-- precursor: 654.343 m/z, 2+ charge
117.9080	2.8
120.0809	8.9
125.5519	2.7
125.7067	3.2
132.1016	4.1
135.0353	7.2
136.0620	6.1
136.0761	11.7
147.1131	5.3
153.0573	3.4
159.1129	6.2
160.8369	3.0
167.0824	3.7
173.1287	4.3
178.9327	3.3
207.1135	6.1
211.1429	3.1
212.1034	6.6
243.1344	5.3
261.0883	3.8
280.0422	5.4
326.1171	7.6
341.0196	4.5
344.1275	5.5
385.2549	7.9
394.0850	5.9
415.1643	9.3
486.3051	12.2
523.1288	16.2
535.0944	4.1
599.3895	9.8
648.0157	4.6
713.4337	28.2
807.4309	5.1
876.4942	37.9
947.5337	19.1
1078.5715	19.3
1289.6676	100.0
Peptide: QTMAYNITPLR (very strong)
Modified residues: none; Formula: C57H94N16O17S; Theoretical neutral mass: 1306.6704 Da; Share of listed intensity explained: 42%; Backbone bonds with an ion: 7 of 10; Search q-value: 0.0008; Taxon: Homo sapiens
Fragment ions:
* 876.4942 = y7
* 713.4337 = y6
* 1078.5715 = y9
* 947.5337 = y8
* 486.3051 = y4
* 136.0761 = Imm-Y
* 599.3895 = y5
* 415.1643 = b4-NH3
* 385.2549 = y3
* 212.1034 = b2-H2O
* 344.1275 = b3-NH3
* 211.1429 = internal PL

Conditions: Sample source (organism): Homo sapiens. Sample details: material: primary tumor tissue (colon); clinical group: colorectal adenocarcinoma; extract: HLA class I peptides (W6/32 immunoprecipitation). The peptides under study were measured in the absence of a protease digestion step. Instrument of acquisition: Orbitrap Ascend.